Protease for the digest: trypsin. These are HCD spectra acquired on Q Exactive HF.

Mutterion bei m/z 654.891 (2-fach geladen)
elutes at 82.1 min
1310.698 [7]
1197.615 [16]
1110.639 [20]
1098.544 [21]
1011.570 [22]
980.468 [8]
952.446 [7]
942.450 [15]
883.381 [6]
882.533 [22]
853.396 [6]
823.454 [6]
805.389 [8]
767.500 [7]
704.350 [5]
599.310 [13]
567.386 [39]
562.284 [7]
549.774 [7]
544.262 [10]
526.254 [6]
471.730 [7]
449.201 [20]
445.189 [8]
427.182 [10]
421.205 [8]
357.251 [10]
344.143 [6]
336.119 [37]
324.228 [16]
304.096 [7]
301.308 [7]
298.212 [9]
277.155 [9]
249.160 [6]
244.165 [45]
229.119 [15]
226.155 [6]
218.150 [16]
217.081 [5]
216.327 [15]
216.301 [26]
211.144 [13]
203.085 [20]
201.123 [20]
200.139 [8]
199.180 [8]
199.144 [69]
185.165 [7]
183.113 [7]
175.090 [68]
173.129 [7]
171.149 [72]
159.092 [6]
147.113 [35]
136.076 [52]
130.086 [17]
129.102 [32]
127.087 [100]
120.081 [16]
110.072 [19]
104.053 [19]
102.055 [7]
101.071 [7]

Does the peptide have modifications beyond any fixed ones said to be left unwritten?
No, none.

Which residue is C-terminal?
K (lysine).

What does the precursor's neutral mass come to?
1307.767 Da, obtained as 2 × (m/z − 1.00728).

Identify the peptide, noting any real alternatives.
1) VVVEDTVPIIPK (99%)

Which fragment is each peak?
147.11,y1 +K
244.17,y2 +P
357.25,y3 +I
567.39,y5 +PI
767.50,y7 +TV
882.53,y8 +D
1011.57,y9 +E
1110.64,y10 +V
199.14,b2 +VV
298.21,b3 +V
129.10,y1-H2O
130.09,y1-NH3
226.16,y2-H2O
171.15,a2
324.23,PII internal
344.14,VED internal
445.19,VEDT internal
102.06,immonium E
Looks chimeric with: AMGDYLIVGVHTDEEIAK (3+), giving b2 203.09, y2 218.15, y6 704.35, y7 805.39, y8 942.45, y10 1098.54, y11 1197.62, y12 1310.70